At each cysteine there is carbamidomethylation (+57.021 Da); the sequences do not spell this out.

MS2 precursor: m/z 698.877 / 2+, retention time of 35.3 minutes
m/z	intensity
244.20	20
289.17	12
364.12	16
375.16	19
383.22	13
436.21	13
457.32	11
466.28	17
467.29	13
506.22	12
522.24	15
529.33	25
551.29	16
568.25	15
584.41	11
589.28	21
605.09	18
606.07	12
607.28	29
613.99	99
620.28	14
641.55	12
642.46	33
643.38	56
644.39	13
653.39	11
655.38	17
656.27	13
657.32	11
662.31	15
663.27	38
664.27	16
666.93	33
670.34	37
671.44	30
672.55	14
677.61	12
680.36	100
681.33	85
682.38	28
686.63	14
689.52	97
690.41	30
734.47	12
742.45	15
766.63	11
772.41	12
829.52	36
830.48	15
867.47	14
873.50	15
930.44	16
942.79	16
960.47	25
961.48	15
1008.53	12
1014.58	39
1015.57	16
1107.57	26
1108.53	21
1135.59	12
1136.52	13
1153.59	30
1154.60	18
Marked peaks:
* 613.99 = y12^2
* 689.52 = parent-H2O^2
* 643.38 = y6
* 1014.58 = y10
* 829.52 = y8
* 642.46 = y13^2
* 1153.59 = b12
* 244.20 = y2
* 1154.60 = b12 M+1
* 655.38 = b7
* 551.29 = b6-NH3
* 1015.57 = y10 M+1
* 742.45 = y7
* 568.25 = b6
* 830.48 = y8 M+1
* 644.39 = y6 M+1
* 1136.52 = b12-NH3
* 383.22 = b4
* 1135.59 = b12-H2O
* 457.32 = y4
Interpretation: LGPDGQSVSVNVPK
Certainty: 99%
Chemical formula: C60H101N17O21; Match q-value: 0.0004; Precursor neutral mass: 1395.739 Da; Stretches of unproven order: P3-D4, G5-Q6, S9-V10, N11-V12, P13-K14

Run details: The material is from Chlamydomonas reinhardtii. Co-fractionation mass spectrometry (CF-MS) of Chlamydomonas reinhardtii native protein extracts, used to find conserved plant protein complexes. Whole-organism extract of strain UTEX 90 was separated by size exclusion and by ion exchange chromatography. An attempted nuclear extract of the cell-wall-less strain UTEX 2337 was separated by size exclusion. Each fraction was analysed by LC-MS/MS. The digesting enzyme was trypsin. Ion dissociation was performed by CID. The fragment scans are low resolution (about ±0.5 m/z).